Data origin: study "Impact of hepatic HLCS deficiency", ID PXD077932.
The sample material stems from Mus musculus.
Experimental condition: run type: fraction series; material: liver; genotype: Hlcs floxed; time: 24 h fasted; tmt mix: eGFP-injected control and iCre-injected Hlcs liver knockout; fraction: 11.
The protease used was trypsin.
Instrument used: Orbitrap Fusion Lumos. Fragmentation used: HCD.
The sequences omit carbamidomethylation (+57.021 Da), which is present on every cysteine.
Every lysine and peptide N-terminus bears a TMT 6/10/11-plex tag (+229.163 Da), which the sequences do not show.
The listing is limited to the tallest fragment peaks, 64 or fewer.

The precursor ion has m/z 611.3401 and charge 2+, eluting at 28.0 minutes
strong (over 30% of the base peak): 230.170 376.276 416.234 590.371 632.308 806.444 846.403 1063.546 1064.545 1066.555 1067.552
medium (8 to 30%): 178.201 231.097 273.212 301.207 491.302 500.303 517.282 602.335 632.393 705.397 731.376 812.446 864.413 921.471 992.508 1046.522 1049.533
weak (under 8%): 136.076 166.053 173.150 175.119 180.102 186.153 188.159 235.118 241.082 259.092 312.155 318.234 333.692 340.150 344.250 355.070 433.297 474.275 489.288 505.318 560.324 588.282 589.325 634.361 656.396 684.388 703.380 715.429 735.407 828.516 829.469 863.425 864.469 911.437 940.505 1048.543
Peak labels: 376.276 = y1, 491.302 = y2, 590.371 = y3, 705.397 = y4, 806.444 = y5, 921.471 = y6, 301.207 = b1, 416.234 = b2, 517.282 = b3, 632.308 = b4, 731.376 = b5, 846.403 = b6, 474.275 = y2-NH3, 273.212 = a1, 489.288 = a3, 703.380 = a5, 602.335 = prec-H2O 2+, 230.170 = cleaved tag
Suggested sequence: ADTDVDK (secure)
Formula: C46[13C]8H90N10[15N]2O19; Theoretical neutral mass: 1220.6654 Da; Explained intensity: 53%; Bonds covered: 6 of 6; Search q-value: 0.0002; Protein: DNA-directed RNA polymerase II subunit GRINL1A (Polr2m, Q6P6I6); Residues: 92-98; Taxon: Mus musculus; Observed mass: 1220.666 Da